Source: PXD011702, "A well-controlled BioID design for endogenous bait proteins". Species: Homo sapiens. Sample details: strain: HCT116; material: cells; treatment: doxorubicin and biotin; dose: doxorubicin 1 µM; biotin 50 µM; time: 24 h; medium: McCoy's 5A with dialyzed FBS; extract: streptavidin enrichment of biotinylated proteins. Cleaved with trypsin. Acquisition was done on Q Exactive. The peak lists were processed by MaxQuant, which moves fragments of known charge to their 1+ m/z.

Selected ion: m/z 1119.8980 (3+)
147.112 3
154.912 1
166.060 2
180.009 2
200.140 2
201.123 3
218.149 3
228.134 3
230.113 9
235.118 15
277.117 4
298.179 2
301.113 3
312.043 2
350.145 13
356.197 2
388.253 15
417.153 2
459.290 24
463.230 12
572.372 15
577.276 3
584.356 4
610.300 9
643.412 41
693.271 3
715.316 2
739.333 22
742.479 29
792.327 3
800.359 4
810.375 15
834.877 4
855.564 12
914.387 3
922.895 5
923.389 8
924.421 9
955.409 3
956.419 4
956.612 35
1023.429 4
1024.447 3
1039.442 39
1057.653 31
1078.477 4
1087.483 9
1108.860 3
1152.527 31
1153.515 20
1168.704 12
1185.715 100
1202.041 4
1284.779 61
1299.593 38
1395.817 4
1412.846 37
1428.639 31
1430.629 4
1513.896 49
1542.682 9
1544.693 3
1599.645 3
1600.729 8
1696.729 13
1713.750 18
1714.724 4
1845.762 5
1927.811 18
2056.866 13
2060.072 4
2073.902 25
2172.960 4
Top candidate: PHDIFEANDLFENGNMTQVQTTLVALAGLAK
Probability correct: 0.99
Other possibilities: none close
Modified residues: none
Calculated monoisotopic mass: 3356.6711 Da
Precursor error: +0.3 ppm
Bond coverage: 28 of 30
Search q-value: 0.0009
Observed mass: 3356.672 Da
Stretches of unproven order: P1-H2, G28-L29
Ions assigned: y1 +K (147.11) | y2 +A (218.15) | y4 +GL (388.25) | y5 +A (459.29) | y6 +L (572.37) | y7 +A (643.41) | y8 +V (742.48) | y9 +L (855.56) | y10 +T (956.61) | y11 +T (1057.65) | y12 +Q (1185.72) | y13 +V (1284.78) | y14 +Q (1412.85) | y15 +T (1513.90) | b2 +PH (235.12) | b3 +D (350.15) | b4 +I (463.23) | b5 +F (610.30) | b6 +E (739.33) | b7 +A (810.38) | b8 +N (924.42) | b9 +D (1039.44) | b10 +L (1152.53) | b11 +F (1299.59) | b12 +E (1428.64) | b13 +N (1542.68) | b14²⁺ +G (800.36) | b15 +N (1713.75) | b16²⁺ +M (922.90) | b18 +TQ (2073.90) | b19 +V (2172.96) | y2-H2O (200.14) | y2-NH3 (201.12) | y12-NH3 (1168.70) | y12-H2O²⁺ (584.36) | y14-NH3 (1395.82) | b15-NH3 (1696.73) | b16-NH3²⁺ (914.39) | b17-H2O (1927.81) | b18-NH3 (2056.87) | b19-NH3²⁺ (1078.48) | internal QV (228.13) | internal TQ (230.11) | internal FE (277.12) | internal AND (301.11) | internal NGNM (417.15) | b16²⁺ iso1 (923.39)